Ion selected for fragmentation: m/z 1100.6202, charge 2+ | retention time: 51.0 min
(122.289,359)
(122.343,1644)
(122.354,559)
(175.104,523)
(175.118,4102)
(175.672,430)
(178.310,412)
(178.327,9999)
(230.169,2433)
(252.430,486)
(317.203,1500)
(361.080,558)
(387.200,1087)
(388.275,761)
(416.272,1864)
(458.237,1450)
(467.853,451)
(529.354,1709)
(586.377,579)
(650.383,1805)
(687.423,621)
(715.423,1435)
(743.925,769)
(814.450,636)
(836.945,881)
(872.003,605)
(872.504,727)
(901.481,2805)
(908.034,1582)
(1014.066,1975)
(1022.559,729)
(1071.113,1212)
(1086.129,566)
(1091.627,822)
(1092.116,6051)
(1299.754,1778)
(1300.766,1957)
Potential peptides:
  [+229.1629]-SVLGEADQK[+229.1629]GSLVAPDR (0.99)
Modified residues: a TMT 6/10/11-plex tag on the N-terminus and a TMT 6/10/11-plex tag on K9
Theoretical neutral mass: 2199.2265 Da
Error: -0.3 ppm
Backbone bonds with an ion: 10 of 16
Taxon: Homo sapiens
Precursor neutral mass: 2199.226 Da
Marked peaks:
1092.116 → parent-NH3++
175.118 → y1
901.481 → b7
230.169 → intact tag
1300.766 → y10 13C
416.272 → b2
650.383 → y10++
1299.754 → y10
529.354 → b3
317.203 → b1
458.237 → y4
715.423 → b5
387.200 → y3
1091.627 → parent-H2O++
388.275 → a2
872.504 → b13++ 13C
814.450 → y8
687.423 → a5
872.003 → b13++
586.377 → b4

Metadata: The sample is from Homo sapiens. The sample: material: cultured cells. The proteins underwent trypsin digestion. Peptides were fragmented with HCD and the spectra were recorded on Orbitrap Fusion Lumos.